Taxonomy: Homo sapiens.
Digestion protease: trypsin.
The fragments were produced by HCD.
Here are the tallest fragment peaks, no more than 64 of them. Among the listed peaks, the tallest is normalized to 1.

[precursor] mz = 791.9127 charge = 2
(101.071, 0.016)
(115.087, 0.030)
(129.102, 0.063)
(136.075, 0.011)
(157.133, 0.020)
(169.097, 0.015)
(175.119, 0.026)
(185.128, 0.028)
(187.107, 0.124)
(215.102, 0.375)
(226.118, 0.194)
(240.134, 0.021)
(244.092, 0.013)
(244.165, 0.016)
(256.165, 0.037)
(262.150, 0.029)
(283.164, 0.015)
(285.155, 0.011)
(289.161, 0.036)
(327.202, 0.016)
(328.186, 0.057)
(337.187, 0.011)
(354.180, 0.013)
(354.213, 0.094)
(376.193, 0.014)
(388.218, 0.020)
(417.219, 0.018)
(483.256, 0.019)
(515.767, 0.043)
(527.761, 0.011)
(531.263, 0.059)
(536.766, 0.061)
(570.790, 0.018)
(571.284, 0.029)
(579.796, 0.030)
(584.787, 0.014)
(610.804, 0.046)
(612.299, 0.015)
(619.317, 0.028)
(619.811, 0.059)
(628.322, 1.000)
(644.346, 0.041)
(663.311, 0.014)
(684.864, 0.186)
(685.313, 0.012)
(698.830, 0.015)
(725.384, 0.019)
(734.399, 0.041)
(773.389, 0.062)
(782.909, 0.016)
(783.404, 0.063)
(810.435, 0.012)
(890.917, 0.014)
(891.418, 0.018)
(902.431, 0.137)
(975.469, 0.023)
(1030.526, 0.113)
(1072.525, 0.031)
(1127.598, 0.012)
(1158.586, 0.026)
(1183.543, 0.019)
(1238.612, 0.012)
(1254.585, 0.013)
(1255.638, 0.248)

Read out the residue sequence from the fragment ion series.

Precursor m/z 791.9127, charge 2+, neutral mass 1581.811 Da.

For the y series, read from the C-terminus and start from water plus a proton (19.018):
y1 175.119: +156.101 = R
y? 289.161: +114.042 = maybe N, or G + G
y? 417.219: +128.058 = Q
y? 531.263: +114.044 = N
y? 644.346: +113.083 = L/I
y? 773.389: +129.043 = E
y? 902.431: +129.042 = E
y? 1030.526: +128.095 = K
y? 1158.586: +128.060 = Q
y? 1255.638: +97.052 = P
The last y ion falls 327.18 short of MH+, which corresponds to a gap that this step does not resolve

Beginning at a proton (1.007), read the b ions from the N-terminus:
b2 215.102: +214.095 = maybe D + V; order not shown
b3 328.186: +113.084 = L/I
b? 810.435: +482.249 = a gap that this step does not resolve

Partial sequence: [214.095]LPQKEELNQ[114.042]R. Any L could be I.

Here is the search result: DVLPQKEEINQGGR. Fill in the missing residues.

The gap of 214.095 is DV, calculated 214.095.
The gap of 114.042 is GG, calculated 114.043.
Calculated mass 1581.811 Da; observed 1581.811 Da.

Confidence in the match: very strong
Peak labels:
m/z 101.07: imm Q
m/z 175.12: y1
m/z 187.11: a2
m/z 215.10: b2
m/z 226.12: internal PQ
m/z 289.16: y3
m/z 328.19: b3
m/z 354.21: internal PQK
m/z 417.22: y4
m/z 483.26: internal PQKE
m/z 515.77: y9^2
m/z 531.26: y5
m/z 570.79: y10-H2O^2
m/z 571.28: y10-NH3^2
m/z 579.80: y10^2
m/z 612.30: internal PQKEE
m/z 619.32: y11-H2O^2
m/z 619.81: y11-NH3^2
m/z 628.32: y11^2
m/z 644.35: y6
m/z 684.86: y12^2
m/z 725.38: internal PQKEEI
m/z 734.40: y13^2
m/z 773.39: y7
m/z 782.91: parent-H2O^2
m/z 783.40: parent-NH3^2
m/z 810.44: b7
m/z 902.43: y8
m/z 1030.53: y9
m/z 1158.59: y10
m/z 1238.61: y11-NH3
m/z 1255.64: y11